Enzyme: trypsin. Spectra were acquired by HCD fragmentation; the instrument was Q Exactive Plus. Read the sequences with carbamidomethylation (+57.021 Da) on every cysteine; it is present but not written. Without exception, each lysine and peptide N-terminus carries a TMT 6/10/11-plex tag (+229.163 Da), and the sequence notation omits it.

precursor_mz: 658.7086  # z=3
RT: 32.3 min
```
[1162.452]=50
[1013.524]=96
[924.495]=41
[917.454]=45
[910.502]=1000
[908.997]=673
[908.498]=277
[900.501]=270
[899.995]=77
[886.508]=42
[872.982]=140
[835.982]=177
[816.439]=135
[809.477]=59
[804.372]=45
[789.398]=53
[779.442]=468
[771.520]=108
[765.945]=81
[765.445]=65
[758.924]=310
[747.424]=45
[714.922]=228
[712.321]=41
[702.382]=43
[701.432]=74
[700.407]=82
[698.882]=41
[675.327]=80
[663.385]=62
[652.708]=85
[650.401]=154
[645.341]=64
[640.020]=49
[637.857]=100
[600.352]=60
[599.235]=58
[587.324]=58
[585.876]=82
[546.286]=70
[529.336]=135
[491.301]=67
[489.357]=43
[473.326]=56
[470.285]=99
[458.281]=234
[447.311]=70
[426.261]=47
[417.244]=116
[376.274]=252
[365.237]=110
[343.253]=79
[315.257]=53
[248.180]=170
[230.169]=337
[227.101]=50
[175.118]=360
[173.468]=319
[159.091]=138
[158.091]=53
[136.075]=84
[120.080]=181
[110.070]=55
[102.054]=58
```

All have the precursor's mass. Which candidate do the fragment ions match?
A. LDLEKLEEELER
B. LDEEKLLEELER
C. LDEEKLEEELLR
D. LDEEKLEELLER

Result: A, LDLEKLEEELER.

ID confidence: almost certain
Fragment assignments: {"y1": 175.12, "y3": 417.24, "y4": 546.29, "y5": 675.33, "y6": 804.37, "y7": 917.45, "y8(2+)": 637.86, "y9(2+)": 702.38, "y10(2+)": 758.92, "y11(2+)": 816.44, "b1": 343.25, "b2": 458.28, "b4": 700.41, "b5(2+)": 529.34, "b6(2+)": 585.88, "b7(2+)": 650.40, "b8(2+)": 714.92, "b9(2+)": 779.44, "b10(2+)": 835.98, "b11(2+)": 900.50, "y1-NH3": 158.09, "a1": 315.26, "precursor-H2O(3+)": 652.71, "immonium E": 102.05, "tag ion": 230.17}